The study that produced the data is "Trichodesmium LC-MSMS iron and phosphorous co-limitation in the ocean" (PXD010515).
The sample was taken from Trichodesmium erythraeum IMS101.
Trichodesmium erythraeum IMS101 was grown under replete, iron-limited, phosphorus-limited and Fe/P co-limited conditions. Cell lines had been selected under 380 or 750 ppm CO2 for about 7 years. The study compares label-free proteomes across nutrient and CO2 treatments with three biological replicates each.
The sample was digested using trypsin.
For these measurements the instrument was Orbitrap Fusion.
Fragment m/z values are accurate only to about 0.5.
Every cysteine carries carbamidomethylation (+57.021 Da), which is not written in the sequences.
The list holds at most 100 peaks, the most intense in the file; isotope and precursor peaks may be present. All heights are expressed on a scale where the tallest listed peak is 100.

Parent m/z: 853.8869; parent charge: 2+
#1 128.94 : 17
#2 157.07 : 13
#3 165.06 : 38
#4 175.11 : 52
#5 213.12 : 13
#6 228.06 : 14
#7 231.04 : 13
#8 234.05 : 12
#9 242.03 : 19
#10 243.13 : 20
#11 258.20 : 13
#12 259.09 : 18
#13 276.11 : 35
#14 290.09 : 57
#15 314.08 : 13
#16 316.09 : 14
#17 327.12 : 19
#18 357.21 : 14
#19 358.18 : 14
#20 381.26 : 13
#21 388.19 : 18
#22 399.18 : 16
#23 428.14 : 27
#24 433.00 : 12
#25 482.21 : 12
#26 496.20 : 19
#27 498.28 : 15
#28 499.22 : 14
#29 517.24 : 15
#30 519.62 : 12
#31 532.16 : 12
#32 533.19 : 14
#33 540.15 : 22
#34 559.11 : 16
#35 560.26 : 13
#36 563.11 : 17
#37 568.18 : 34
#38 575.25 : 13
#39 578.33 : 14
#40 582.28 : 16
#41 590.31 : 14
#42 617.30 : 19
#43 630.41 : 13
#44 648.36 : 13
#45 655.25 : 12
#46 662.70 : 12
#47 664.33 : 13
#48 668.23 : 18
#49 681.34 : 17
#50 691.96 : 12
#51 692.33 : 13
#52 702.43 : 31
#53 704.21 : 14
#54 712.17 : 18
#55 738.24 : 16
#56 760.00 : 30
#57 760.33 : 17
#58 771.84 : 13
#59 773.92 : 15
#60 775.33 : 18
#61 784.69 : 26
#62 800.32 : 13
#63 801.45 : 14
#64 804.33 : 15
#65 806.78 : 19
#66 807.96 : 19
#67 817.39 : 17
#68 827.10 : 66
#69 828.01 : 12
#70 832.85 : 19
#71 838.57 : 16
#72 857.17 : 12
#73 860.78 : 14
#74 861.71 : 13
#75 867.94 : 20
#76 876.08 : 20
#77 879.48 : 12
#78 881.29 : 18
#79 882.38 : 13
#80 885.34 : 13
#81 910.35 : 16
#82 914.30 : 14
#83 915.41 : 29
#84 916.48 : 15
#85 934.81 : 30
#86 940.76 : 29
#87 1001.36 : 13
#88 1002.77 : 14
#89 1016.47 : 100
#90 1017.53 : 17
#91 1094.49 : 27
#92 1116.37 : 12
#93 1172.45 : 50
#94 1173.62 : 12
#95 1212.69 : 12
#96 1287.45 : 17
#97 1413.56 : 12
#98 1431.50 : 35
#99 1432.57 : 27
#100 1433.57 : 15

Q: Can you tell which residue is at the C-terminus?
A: That is arginine (R).

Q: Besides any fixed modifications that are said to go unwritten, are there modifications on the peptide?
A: None.

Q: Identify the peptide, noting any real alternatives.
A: FQGSDGVTSFIYDDR - 99%

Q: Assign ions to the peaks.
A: [(175.11, "y1"), (290.09, "y2"), (568.18, "y4"), (681.34, "y5"), (915.41, "y7"), (1016.47, "y8"), (1172.45, "y10"), (1287.45, "y11"), (1431.50, "y13"), (276.11, "b2"), (879.48, "b9"), (157.07, "y1-H2O"), (1413.56, "y13-H2O"), (259.09, "b2-NH3"), (316.09, "b3-NH3"), (517.24, "b5-H2O"), (575.25, "b6-NH3"), (775.33, "b8-NH3"), (916.48, "y7 13C"), (1017.53, "y8 13C"), (1173.62, "y10 13C"), (1432.57, "y13 13C")]

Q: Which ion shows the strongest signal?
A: The signal at m/z 1016.47 corresponds to y8, namely the last 8 residues (TSFIYDDR), charge 1+.

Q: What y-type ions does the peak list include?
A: y1, y2, y4, y5, y7, y8, y10, y11 and y13.